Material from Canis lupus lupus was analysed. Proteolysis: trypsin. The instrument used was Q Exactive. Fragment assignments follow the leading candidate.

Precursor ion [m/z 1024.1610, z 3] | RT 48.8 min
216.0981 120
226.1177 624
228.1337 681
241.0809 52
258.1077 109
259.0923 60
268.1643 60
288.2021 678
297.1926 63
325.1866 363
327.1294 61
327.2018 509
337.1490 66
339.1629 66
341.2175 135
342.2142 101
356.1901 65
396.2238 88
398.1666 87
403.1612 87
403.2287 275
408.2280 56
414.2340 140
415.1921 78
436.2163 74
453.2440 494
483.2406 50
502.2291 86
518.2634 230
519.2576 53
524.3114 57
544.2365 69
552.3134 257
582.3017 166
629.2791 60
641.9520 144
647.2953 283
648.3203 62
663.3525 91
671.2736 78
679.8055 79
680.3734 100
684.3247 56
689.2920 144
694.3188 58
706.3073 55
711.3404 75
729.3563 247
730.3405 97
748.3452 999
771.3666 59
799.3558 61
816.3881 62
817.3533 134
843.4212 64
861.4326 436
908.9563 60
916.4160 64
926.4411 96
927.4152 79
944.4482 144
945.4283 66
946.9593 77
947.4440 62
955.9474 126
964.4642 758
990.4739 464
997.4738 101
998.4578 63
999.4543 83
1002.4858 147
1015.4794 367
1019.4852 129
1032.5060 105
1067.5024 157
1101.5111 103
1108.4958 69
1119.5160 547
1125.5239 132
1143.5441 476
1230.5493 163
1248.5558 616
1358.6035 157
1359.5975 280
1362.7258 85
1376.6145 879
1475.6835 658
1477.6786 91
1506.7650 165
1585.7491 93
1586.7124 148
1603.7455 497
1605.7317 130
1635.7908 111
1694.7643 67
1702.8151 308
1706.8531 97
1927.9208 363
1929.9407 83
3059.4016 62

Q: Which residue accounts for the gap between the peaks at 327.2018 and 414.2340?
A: The gap comes to 87.0322. The residue that fits is serine (S), residue mass 87.0320.

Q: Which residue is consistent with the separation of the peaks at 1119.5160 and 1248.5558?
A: The spacing of 129.0398 matches glutamate (E), whose residue mass is 129.0426.

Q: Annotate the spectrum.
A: int(SQ) (216.0981) | int(QP) (226.1177) | b2 (228.1337) | int(EE-H2O) (241.0809) | int(QE) (258.1077) | int(EE) (259.0923) | y2 (288.2021) | int(PQV) (325.1866) | b3 (327.2018) | int(QVQ) (356.1901) | b4-H2O (396.2238) | int(SWE) (403.1612) | y3 (403.2287) | b4 (414.2340) | int(SQAQ) (415.1921) | int(QPQV) (453.2440) | int(VSWE) (502.2291) | int(PQVQV) (552.3134) | b5-H2O (582.3017) | y5 (647.2953) | y11-H2O^2 (679.8055) | int(PQVQVQ) (680.3734) | b6-H2O (711.3404) | b6 (729.3563) | y6-H2O (730.3405) | y6 (748.3452) | b7-NH3 (799.3558) | b7 (816.3881) | y7-H2O (843.4212) | y7 (861.4326) | b8-H2O (926.4411) | b8-NH3 (927.4152) | b8 (944.4482) | y16-NH3^2 (955.9474) | y16^2 (964.4642) | y8 (990.4739) | b9-H2O (997.4738) | b9-NH3 (998.4578) | b9 (1015.4794) | y17-H2O^2 (1019.4852) | y9-H2O (1101.5111) | y9 (1119.5160) | b10-H2O (1125.5239) | b10 (1143.5441) | y10-H2O (1230.5493) | y10 (1248.5558) | y11-H2O (1358.6035) | y11-NH3 (1359.5975) | y11 (1376.6145) | y12 (1475.6835) | y13-NH3 (1586.7124) | y13 (1603.7455) | y14 (1702.8151) | y16 (1927.9208)

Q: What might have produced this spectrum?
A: NLVSWESQAQPQVQVQEEEITEDDLR, firm

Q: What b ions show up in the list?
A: b2, b3, b4, b6, b7, b8, b9 and b10.

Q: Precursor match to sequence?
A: With a calculated m/z of 1024.1582, the error comes to +2.8 ppm.

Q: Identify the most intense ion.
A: The identity of the m/z 748.3452 peak is y6: the last 6 residues (TEDDLR), charge 1+.